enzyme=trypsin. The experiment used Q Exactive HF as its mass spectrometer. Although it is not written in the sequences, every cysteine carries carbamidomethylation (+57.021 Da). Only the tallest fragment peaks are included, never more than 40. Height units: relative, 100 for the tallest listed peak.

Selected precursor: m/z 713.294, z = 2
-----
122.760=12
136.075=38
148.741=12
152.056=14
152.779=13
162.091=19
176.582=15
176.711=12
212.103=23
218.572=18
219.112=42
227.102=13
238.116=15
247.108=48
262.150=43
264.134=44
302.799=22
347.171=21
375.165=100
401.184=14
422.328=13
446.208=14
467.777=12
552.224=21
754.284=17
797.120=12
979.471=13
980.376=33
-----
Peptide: (+26)-YGQAPESDCNMK (40%)
Precursor neutral mass: 1424.573 Da
Assignments: 552.224 y4; 754.284 y6; 980.376 y8; 247.108 b2; 375.165 b3; 446.208 b4; 162.091 a1; 219.112 a2; 347.171 a3; 227.102 internal PE; 136.075 Imm-Y